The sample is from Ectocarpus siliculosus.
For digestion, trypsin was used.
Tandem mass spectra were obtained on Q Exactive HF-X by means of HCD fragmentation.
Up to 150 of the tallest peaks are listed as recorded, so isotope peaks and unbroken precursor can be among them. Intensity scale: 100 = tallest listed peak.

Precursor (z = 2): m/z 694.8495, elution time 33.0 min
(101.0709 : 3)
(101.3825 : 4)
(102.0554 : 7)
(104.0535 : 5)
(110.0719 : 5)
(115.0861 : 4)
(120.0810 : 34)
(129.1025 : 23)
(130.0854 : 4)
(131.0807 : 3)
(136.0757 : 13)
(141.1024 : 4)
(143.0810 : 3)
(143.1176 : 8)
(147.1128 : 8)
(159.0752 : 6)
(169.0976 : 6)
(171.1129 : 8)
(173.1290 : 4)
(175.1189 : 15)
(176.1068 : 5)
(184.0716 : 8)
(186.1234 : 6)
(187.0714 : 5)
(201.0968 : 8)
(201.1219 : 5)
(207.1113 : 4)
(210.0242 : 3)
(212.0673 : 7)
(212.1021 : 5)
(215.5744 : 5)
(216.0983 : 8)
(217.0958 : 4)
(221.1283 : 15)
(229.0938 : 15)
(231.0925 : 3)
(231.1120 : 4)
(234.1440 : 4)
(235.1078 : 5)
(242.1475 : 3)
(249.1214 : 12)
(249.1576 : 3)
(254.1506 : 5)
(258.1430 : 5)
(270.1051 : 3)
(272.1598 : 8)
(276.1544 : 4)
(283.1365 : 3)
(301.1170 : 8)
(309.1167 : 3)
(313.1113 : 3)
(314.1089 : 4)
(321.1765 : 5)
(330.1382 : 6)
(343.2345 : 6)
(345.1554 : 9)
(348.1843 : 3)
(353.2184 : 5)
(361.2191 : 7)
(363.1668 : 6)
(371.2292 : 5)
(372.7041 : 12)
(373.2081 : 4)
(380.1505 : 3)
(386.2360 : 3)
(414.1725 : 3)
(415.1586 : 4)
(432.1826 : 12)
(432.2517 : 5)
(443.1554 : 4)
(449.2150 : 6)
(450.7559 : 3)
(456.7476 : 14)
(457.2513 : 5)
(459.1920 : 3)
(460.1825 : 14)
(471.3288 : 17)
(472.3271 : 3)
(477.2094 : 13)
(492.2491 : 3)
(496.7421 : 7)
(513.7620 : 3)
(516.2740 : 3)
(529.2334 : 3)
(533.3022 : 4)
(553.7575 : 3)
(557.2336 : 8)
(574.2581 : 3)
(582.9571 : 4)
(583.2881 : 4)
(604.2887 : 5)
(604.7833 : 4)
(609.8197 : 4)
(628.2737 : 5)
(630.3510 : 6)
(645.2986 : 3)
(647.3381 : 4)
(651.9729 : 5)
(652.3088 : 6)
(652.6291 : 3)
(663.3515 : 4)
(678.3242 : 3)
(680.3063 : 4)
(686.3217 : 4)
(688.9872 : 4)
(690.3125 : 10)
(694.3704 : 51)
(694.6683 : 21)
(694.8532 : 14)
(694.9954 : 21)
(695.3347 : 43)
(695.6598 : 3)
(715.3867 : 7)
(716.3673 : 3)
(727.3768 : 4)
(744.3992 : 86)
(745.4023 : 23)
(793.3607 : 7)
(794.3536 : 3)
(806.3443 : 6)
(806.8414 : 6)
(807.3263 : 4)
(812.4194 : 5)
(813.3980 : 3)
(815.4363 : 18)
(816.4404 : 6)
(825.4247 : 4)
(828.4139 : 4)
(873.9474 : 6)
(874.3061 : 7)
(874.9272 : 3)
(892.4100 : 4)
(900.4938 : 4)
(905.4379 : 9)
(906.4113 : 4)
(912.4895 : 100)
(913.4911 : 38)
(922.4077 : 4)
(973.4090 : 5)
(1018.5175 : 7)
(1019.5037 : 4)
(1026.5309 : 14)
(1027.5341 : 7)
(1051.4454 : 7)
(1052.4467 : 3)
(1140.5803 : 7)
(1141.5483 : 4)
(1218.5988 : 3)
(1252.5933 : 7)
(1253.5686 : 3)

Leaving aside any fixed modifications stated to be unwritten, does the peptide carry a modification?
None to report.

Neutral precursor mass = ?
The neutral mass is 1387.684 Da, from (m/z − 1.00728) × 2.

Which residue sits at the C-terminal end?
The residue is arginine (R).

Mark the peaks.
175.1189 = y1 | 361.2191 = y3 | 432.2517 = y4 | 533.3022 = y5 | 744.3992 = y7 | 372.7041 = y7++ | 815.4363 = y8 | 912.4895 = y9 | 456.7476 = y9++ | 1026.5309 = y10 | 1140.5803 = y11 | 249.1214 = b2 | 363.1668 = b3 | 477.2094 = b4 | 574.2581 = b5 | 645.2986 = b6 | 516.2740 = y5-NH3 | 727.3768 = y7-NH3 | 231.1120 = b2-H2O | 345.1554 = b3-H2O | 460.1825 = b4-NH3 | 557.2336 = b5-NH3 | 628.2737 = b6-NH3 | 221.1283 = a2 | 449.2150 = a4 | 694.8532 = p++ | 131.0807 = internal AS-CO | 141.1024 = internal PA-CO | 159.0752 = internal AS | 169.0976 = internal PA | 201.0968 = internal NN-CO | 212.1021 = internal NP | 216.0983 = internal TN | 229.0938 = internal NN | 258.1430 = internal ASV | 330.1382 = internal TNN | 120.0810 = imm F | 373.2081 = y7++ M+1 | 457.2513 = y9++ M+1 | 745.4023 = y7 M+1 | 816.4404 = y8 M+1 | 913.4911 = y9 M+1 | 1027.5341 = y10 M+1

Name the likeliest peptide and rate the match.
FTNNPAPNTASVR
Posterior probability: 0.99

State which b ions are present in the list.
b2, b3, b4, b5 and b6.

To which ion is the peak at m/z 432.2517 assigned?
The ion observed at m/z 432.2517 is y4. It represents the last 4 residues (ASVR), charge 1+.